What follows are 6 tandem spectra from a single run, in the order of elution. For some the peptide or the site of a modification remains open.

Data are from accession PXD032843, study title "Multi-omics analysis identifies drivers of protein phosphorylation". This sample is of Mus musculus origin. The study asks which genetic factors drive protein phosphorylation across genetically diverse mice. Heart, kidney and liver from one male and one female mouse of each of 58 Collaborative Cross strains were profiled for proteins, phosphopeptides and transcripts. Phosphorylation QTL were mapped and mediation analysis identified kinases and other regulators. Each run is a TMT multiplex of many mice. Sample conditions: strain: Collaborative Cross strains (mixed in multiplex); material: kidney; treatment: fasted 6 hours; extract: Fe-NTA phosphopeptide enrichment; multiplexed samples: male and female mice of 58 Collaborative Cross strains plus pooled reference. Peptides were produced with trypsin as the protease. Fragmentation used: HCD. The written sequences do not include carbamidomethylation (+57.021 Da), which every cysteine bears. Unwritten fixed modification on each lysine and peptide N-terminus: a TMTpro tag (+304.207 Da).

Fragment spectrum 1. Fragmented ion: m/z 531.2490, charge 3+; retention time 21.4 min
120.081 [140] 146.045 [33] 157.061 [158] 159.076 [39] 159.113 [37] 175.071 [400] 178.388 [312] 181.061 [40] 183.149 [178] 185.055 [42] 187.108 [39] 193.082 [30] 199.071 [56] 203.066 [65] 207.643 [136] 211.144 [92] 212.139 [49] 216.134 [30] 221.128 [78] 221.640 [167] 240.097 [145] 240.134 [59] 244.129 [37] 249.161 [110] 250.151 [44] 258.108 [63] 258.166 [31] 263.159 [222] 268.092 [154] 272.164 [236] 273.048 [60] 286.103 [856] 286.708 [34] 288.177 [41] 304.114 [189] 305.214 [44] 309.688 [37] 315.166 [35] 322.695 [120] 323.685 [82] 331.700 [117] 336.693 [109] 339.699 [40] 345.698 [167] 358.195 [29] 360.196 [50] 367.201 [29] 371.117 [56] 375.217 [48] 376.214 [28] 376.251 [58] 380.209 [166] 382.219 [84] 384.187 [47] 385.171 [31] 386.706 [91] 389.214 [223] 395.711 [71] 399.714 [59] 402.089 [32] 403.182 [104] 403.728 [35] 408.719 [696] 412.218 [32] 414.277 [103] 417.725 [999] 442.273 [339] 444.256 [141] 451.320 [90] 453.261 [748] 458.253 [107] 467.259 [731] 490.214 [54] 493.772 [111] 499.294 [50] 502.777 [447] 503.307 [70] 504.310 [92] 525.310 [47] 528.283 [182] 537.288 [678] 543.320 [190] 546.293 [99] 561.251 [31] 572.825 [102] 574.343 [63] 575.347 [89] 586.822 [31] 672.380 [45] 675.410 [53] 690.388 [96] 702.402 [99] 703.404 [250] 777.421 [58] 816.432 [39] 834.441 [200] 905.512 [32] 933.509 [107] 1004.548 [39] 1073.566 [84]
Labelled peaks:
273.048	y2 +S(ph)S
402.089	y3 +E
442.273	b1 +H
221.640	b1++
543.320	b2 +T
272.164	b2++
690.388	b3 +F
345.698	b3++
777.421	b4 +S
389.214	b4++
834.441	b5 +G
417.725	b5++
933.509	b6 +V
467.259	b6++
1004.548	b7 +A
502.777	b7++
546.293	b8++ +S
175.071	y2-H3PO4
304.114	y3-H3PO4
403.182	y4-H3PO4
490.214	y5-H3PO4
561.251	y6-H3PO4
525.310	b2-H2O
263.159	b2-H2O++
672.380	b3-H2O
336.693	b3-H2O++
380.209	b4-H2O++
816.432	b5-H2O
408.719	b5-H2O++
458.253	b6-H2O++
493.772	b7-H2O++
1073.566	b8-H2O
537.288	b8-H2O++
586.822	b9-H2O++
414.277	a1
905.512	a6
159.076	int AS
159.113	int SV-CO
187.108	int SV
244.129	int SGV
315.166	int SGVA
120.081	immonium F
305.214	tag ion
Candidates, best first:
1. HTFSGVASVES(ph)S	0.65
2. HTFSGVASVESS(ph)	0.25
3. HTFSGVAS(ph)VESS	0.10
These differ only in where the modification sits.

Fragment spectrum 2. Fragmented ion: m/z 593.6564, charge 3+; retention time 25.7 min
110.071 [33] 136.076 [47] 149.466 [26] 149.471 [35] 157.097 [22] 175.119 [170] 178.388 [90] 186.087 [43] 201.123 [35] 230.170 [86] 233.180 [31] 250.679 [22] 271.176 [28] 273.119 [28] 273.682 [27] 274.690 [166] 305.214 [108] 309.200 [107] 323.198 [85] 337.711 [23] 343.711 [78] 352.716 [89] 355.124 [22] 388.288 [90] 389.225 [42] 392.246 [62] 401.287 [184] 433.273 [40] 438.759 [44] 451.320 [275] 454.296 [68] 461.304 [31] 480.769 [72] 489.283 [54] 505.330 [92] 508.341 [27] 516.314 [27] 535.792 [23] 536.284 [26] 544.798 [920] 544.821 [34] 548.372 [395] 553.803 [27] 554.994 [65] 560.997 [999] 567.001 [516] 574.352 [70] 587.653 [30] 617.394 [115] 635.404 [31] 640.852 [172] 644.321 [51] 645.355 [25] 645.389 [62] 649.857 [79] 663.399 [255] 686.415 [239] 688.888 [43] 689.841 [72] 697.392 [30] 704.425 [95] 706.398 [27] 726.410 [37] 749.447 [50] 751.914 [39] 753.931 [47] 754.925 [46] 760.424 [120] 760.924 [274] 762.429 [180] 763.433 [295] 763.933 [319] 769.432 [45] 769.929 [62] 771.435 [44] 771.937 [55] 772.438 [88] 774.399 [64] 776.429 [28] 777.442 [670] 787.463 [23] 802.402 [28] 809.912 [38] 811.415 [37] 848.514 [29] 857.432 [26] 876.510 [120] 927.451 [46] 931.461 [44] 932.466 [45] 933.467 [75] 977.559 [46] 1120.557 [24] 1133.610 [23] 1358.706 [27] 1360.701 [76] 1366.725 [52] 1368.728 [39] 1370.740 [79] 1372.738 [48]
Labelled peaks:
451.320	y1 +K
548.372	y2 +P
274.690	y2++
802.402	y4 +SS(ph)
392.246	b1 +S
505.330	b2 +L
663.399	b4 +SA
777.442	b5 +N
876.510	b6 +V
977.559	b7 +T
617.394	y3-H3PO4
309.200	y3-H3PO4++
704.425	y4-H3PO4
352.716	y4-H3PO4++
574.352	b3-H2O
645.389	b4-H2O
1133.610	b9-H3PO4
635.404	a4
749.447	a5
848.514	a6
560.997	p-H3PO4+++
587.653	p-H2O+++
273.119	int SAN
305.214	tag ion
Candidates, best first:
1. SLSANVTSS(ph)PK	0.85
2. SLSANVTS(ph)SPK	0.10
These differ only in where the modification sits.
Modifications: phosphorylation on S9; Termini: one end was not made by the enzyme

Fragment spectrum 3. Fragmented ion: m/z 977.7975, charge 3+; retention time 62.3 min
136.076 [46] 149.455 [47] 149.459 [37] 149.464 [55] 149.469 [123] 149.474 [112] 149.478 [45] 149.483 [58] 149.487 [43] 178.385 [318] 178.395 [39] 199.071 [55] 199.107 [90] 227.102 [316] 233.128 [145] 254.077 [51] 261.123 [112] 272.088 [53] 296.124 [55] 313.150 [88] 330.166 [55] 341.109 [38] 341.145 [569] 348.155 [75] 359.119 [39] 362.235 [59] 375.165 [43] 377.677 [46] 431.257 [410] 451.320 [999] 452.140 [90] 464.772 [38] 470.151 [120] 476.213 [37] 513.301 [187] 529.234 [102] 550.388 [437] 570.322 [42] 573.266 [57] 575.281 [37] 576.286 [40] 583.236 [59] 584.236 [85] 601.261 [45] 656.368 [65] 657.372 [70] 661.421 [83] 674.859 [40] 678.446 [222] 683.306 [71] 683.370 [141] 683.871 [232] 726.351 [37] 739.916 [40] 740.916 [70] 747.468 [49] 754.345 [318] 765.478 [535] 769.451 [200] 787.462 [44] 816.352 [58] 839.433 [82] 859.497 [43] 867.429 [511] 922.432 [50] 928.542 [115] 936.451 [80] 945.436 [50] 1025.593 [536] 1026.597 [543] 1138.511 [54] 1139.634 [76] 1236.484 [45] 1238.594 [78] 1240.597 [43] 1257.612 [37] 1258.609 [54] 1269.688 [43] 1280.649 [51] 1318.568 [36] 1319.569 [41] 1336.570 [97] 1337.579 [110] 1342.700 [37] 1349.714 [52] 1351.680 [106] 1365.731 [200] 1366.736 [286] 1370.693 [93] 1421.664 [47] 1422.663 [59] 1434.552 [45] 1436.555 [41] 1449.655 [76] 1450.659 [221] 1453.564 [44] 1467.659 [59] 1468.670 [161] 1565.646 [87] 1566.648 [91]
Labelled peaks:
451.320	y1 +K
550.388	y2 +V
678.446	y3 +Q
765.478	y4 +S
928.542	y5 +Y
464.772	y5++
1025.593	y6 +P
513.301	y6++
1139.634	y7 +N
570.322	y7++
1365.731	y9 +PE
683.370	y9++
739.916	y10++ +L
362.235	b1 +G
529.234	b2 +S(ph)
683.306	b4 +PG
754.345	b5 +A
867.429	b6 +L
1236.484	b9 +S(ph)SD
1565.646	b12 +SEL
661.421	y3-NH3
747.468	y4-H2O
674.859	y9-NH3++
839.433	y12-NH3++
431.257	b2-H3PO4
656.368	b5-H3PO4
769.451	b6-H3PO4
936.451	b7-H3PO4
1138.511	b9-H3PO4
1434.552	b11-H2O
1467.659	b12-H3PO4
726.351	a5
199.107	int PE-CO
227.102	int PE
233.128	int PY-CO
261.123	int PY
330.166	int SEL
341.145	int PEN
348.155	int PYS
375.165	int NPY
476.213	int PYSQ
575.281	int PYSQV
601.261	int PENPY
136.076	immonium Y
576.286	int PYSQV isotope
657.372	b5-H3PO4 isotope
683.871	y9++ isotope
1026.597	y6 isotope
1366.736	y9 isotope
1468.670	b12-H3PO4 isotope
1566.648	b12 isotope
Candidates, best first:
1. GS(ph)PGALS(ph)SDSELPENPYSQVK isolated at M+1	0.60
2. GS(ph)PGALSS(ph)DSELPENPYSQVK isolated at M+1	0.35
These differ only in where the modification sits.

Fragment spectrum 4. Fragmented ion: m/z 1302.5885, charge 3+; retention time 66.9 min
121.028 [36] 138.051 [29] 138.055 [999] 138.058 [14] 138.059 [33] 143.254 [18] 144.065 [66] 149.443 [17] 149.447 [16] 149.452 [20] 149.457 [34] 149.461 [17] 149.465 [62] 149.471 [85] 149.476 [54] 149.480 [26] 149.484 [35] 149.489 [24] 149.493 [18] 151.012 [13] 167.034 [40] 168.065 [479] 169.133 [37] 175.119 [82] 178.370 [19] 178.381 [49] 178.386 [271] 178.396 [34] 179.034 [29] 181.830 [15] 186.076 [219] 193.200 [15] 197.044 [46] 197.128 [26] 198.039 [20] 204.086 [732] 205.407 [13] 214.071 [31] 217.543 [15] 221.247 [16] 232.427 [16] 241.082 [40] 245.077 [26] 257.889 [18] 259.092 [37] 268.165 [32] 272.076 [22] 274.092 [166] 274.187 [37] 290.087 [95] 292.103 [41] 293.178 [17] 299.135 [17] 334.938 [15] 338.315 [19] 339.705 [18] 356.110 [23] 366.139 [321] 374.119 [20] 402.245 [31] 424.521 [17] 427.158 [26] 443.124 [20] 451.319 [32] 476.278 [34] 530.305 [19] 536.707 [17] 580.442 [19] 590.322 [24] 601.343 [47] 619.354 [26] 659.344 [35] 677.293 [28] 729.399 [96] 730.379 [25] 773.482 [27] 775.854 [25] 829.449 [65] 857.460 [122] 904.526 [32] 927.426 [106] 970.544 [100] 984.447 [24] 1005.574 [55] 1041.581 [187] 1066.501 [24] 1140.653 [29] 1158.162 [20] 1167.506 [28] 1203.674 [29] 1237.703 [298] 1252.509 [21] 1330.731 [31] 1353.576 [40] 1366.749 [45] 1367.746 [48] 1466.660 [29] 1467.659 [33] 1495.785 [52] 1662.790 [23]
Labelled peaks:
175.119	y1 +R
274.187	y2 +V
402.245	y3 +Q
530.305	y4 +Q
601.343	y5 +A
729.399	y6 +Q
857.460	y7 +Q
970.544	y8 +L
1041.581	y9 +A
1140.653	y10 +V
1237.703	y11 +P
619.354	y11++
1366.749	y12 +E
1495.785	y13 +E
476.278	b2 +GN
590.322	b3 +N
927.426	b6 +S(ph)AV
984.447	b7 +G
659.344	b4-H3PO4
730.379	b5-H3PO4
829.449	b6-H3PO4
1167.506	b9-H3PO4
1353.576	b11-H3PO4
1466.660	b12-H3PO4
268.165	int PVA
356.110	int EED-H2O
374.119	int EED
1367.746	y12 isotope
1467.659	b12-H3PO4 isotope
Candidates, best first:
1. GNNS(ph)AVGS(ph)NADLTIEEDEEEEPVALQQAQQVR isolated at M+1	0.99
Modifications: phosphorylation on S4 and phosphorylation on S8

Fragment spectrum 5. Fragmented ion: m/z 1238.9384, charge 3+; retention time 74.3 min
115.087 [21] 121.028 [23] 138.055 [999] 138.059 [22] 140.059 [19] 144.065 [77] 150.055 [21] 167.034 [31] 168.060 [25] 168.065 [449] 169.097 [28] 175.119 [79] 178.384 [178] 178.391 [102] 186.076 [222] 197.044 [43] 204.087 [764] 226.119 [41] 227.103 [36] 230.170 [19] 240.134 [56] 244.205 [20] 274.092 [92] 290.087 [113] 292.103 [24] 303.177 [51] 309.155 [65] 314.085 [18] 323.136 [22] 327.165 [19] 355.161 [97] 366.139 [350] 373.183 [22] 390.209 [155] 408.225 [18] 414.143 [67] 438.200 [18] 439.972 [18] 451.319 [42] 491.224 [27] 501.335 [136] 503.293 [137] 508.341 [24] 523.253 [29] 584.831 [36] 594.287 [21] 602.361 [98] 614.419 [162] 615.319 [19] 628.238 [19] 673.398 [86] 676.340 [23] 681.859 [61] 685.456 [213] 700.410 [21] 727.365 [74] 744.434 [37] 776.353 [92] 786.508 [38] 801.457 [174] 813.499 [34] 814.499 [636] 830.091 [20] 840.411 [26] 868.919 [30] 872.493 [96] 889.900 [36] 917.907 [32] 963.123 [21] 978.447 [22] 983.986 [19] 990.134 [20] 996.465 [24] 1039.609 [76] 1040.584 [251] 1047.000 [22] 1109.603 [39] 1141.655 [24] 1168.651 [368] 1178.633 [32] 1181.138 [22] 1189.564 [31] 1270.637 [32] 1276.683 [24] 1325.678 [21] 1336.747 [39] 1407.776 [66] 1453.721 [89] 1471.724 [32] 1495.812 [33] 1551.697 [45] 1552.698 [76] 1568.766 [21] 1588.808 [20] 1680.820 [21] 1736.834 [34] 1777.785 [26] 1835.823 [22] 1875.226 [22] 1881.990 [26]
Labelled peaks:
175.119	y1 +R
303.177	y2 +Q
390.209	y3 +S
503.293	y4 +L
602.361	y5 +V
673.398	y6 +A
744.434	y7 +A
801.457	y8 +G
872.493	y9 +A
1040.584	y11 +PA
1551.697	y15
776.353	y15++
1777.785	y17 +PE
917.907	y18++ +G
501.335	b2 +PV
614.419	b3 +L
685.456	b4 +A
814.499	b5 +E
1039.609	b7 +PQ
1168.651	b8 +E
1336.747	b10 +PA
1407.776	b11 +A
373.183	y3-NH3
1109.603	y12-H3PO4
1189.564	y12-H2O
1453.721	y15-H3PO4
727.365	y15-H3PO4++
840.411	y17-H3PO4++
1736.834	y18-H3PO4
868.919	y18-H3PO4++
786.508	a5
226.119	int AGP
240.134	int PAA
327.165	int PAAS
355.161	int EPQ
523.253	int PQEPA
594.287	int PQEPAA
1552.698	y15 isotope
Candidates, best first:
1. PVLAEPQEPAASVDTAGPEPSCS(ph)PAAGAAVLSQR	0.90
2. PVLAEPQEPAASVDTAGPEPS(ph)CSPAAGAAVLSQR	0.10
These differ only in where the modification sits.
Modifications: phosphorylation on S23

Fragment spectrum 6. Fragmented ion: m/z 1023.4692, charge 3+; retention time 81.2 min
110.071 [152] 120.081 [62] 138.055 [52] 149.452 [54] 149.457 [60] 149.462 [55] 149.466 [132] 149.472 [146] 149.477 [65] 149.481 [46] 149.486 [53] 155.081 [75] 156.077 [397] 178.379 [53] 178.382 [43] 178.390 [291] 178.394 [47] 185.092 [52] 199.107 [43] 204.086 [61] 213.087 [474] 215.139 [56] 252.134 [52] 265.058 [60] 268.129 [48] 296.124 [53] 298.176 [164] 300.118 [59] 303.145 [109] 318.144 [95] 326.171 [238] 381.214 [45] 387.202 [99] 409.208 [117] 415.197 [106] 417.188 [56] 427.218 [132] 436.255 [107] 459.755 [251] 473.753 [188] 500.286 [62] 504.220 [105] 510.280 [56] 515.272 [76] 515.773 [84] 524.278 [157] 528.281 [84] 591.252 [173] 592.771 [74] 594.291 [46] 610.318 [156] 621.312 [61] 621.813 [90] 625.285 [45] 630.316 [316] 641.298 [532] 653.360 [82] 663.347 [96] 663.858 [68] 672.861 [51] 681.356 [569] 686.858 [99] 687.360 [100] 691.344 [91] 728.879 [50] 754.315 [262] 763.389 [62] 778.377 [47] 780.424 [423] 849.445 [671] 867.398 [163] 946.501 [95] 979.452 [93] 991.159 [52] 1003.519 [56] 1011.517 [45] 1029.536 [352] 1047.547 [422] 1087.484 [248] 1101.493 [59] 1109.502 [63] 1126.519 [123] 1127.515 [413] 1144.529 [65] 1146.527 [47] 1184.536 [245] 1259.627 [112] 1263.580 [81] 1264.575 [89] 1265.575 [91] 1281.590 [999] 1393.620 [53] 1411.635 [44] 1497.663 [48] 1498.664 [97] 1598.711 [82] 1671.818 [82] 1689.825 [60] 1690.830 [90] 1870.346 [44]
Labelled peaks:
156.077	y1 +H
303.145	y2 +F
417.188	y3 +N
504.220	y4 +S
591.252	y5 +S
754.315	y6 +Y
867.398	y7 +I
1087.484	y9 +GY
1184.536	y10 +P
592.771	y10++
1281.590	y11 +P
641.298	y11++
1497.663	y13 +SE
1598.711	y14 +T
436.255	b1 +M
610.318	b3 +SS
681.356	b4 +A
780.424	b5 +V
1263.580	y11-H2O
663.347	b4-H2O
849.445	b6-H3PO4
946.501	b7-H3PO4
1047.547	b8-H3PO4
1127.515	b8-H2O
1259.627	b10-H3PO4
1689.825	b14-H3PO4
653.360	a4
155.081	int PG
185.092	int PD-CO
199.107	int PT
213.087	int PD
215.139	int IT
252.134	int PPG
265.058	int S(ph)P
318.144	int PGY
326.171	int PDI
415.197	int PPGY
427.218	int TPDI
524.278	int PTPDI
528.281	int PPGYI
594.291	int PGYIY
691.344	int PPGYIY
110.071	immonium H
120.081	immonium F
1264.575	y11-H2O isotope
1265.575	y11-H2O 2nd isotope
1690.830	b14-H3PO4 isotope
Candidates, best first:
1. MSSAVS(ph)PTPDITSEPPGYIYSSNFH	0.99
Modifications: phosphorylation on S6; Termini: one end was not made by the enzyme